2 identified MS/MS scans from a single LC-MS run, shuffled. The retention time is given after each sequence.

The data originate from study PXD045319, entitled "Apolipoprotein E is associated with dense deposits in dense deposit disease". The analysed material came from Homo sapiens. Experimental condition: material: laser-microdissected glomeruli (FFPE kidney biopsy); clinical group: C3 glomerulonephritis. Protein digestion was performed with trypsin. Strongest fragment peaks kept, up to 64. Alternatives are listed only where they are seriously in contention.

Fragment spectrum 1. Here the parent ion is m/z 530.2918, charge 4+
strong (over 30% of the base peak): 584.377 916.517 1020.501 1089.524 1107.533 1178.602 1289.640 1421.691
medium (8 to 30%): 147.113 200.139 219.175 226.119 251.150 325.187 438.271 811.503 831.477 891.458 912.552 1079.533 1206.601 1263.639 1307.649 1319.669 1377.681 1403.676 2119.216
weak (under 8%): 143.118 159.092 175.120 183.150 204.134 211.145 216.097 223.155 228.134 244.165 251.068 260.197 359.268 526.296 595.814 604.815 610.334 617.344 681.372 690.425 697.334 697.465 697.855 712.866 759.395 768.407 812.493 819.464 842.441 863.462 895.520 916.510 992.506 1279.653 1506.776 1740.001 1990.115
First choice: RRYSAWAESVTNLPQVIK (near certain)
Peak identities:
147.113 y1
159.092 immonium W
183.150 int(LP-CO)
200.139 int(NL-CO)
211.145 int(LP)
216.097 int(TN)
226.119 int(PQ)
228.134 int(NL)
244.165 y4 2+
260.197 y2
325.187 int(NLP)
359.268 y3
438.271 int(LPQV)
584.377 y5
697.465 y6
811.503 y7
863.462 a7
891.458 b7
895.520 y8-NH3
912.552 y8
992.506 a8
1020.501 b8
1079.533 a9
1089.524 b9-H2O
1107.533 b9
1178.602 a10
1206.601 b10
1279.653 a11
1289.640 b11-H2O
1307.649 b11
1403.676 b12-H2O
1421.691 b12
RT (min): 55.3

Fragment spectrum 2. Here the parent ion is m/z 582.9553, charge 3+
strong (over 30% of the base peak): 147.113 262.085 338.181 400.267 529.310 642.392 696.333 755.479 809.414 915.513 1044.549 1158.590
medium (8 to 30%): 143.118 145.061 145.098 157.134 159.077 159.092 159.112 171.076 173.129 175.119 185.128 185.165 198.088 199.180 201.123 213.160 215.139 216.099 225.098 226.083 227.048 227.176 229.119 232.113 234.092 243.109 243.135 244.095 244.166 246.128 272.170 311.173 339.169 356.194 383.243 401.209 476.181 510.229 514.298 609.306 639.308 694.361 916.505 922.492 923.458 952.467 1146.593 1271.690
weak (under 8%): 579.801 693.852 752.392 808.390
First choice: TC[Carbamidomethyl]VDINEC[Carbamidomethyl]LLEPRK (near certain)
Peak identities:
147.113 y1
234.092 a2
262.085 b2
383.243 y3-NH3
400.267 y3
476.181 b4
529.310 y4
579.801 y9 2+
642.392 y5
693.852 y11 2+
755.479 y6
915.513 y7
1044.549 y8
1158.590 y9
1271.690 y10
RT (min): 46.6